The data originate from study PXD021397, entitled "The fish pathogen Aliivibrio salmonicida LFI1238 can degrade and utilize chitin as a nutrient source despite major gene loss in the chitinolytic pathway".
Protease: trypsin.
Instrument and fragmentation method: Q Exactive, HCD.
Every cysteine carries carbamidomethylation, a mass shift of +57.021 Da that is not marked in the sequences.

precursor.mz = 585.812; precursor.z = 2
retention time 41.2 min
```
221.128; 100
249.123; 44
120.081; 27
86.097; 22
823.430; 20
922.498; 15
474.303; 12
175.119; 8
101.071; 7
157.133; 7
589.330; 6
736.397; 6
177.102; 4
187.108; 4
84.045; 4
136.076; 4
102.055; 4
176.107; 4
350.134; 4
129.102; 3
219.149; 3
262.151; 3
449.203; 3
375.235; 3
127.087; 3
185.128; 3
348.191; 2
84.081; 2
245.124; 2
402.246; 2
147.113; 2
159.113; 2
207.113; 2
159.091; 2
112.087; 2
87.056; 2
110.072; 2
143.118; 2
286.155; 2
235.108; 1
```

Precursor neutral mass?
M = (m/z − 1.00728) × 2 = 1169.609 Da.

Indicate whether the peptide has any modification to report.
Modifications to report: none.

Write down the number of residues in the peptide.
A total of 10 residues.

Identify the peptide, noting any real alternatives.
TFVSFDVISR
Confidence: 0.99
Next best: none in contention

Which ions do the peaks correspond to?
y1 +R (175.119), y2 +S (262.151), y3 +I (375.235), y4 +V (474.303), y5 +D (589.330), y6 +F (736.397), y7 +S (823.430), y8 +V (922.498), b2 +TF (249.123), b3 +V (348.191), y2-NH3 (245.124), a2 (221.128), VS-CO internal (159.113), VS internal (187.108), SF-CO internal (207.113), SF internal (235.108), SFD internal (350.134), VSFD internal (449.203), immonium L/I (86.097), immonium R-NH3 (112.087), immonium F (120.081)

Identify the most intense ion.
The ion a2 gives the peak at m/z 221.128; it corresponds to the first 2 residues (TF), charge 1+, minus CO.

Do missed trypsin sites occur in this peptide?
None.

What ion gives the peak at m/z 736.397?
The signal at m/z 736.397 is annotated y6: the last 6 residues (FDVISR), charge 1+.